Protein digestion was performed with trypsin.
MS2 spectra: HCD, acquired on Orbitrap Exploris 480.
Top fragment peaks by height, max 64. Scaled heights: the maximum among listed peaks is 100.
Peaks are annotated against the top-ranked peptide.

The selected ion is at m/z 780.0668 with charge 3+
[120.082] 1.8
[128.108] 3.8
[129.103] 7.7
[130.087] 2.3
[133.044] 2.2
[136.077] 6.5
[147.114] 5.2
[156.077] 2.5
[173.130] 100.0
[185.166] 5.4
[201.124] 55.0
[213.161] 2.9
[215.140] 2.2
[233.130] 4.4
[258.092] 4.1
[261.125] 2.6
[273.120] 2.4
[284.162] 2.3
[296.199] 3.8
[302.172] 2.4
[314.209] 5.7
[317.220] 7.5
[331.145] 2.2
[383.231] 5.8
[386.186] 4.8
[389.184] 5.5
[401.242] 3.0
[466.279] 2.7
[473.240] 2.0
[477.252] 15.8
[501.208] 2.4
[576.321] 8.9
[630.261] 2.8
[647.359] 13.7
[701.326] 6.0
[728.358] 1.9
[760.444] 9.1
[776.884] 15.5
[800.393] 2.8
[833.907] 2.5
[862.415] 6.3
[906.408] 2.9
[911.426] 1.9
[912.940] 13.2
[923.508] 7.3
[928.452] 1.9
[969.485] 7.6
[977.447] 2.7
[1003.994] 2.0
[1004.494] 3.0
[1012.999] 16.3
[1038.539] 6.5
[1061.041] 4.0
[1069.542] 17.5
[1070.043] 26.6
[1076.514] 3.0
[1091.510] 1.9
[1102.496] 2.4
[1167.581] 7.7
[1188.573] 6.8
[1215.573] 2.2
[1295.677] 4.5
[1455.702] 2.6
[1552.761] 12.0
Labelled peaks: 129.103 y1-H2O, 130.087 y1-NH3, 133.044 immonium C(cam), 136.077 immonium Y, 147.114 y1, 173.130 a2, 185.166 int. VL-CO, 201.124 b2, 213.161 int. VL, 215.140 int. LT, 258.092 int. PC(cam), 273.120 int. TGN, 284.162 int. SLT-H2O, 296.199 b3-H2O, 302.172 int. SLT, 314.209 b3, 317.220 y3, 331.145 int. AVC(cam), 383.231 b4-H2O, 386.186 int. PC(cam)K, 401.242 b4, 477.252 y4, 576.321 y5, 630.261 int. PC(cam)KED, 647.359 y6, 728.358 y12²⁺, 760.444 y7, 776.884 y13²⁺, 833.907 y14²⁺, 862.415 y15²⁺, 912.940 y16²⁺, 923.508 y8, 969.485 y17²⁺, 1003.994 y18-H2O²⁺, 1004.494 y18-NH3²⁺, 1012.999 y18²⁺, 1038.539 y9, 1069.542 y19²⁺, 1070.043 y19²⁺ isotope, 1167.581 y10, 1295.677 y11, 1455.702 y12, 1552.761 y13
Peptide call: TVLSLTGNPC(cam)KEDYLAVC(cam)GLK
Conf.: confident, 99%
Could also be: none
Calculated mass: 2337.1709 Da
Mass error: +3.3 ppm
Share of listed intensity explained: 87%
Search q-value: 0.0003
Measured neutral mass: 2337.179 Da
Specificity: one end was not made by the enzyme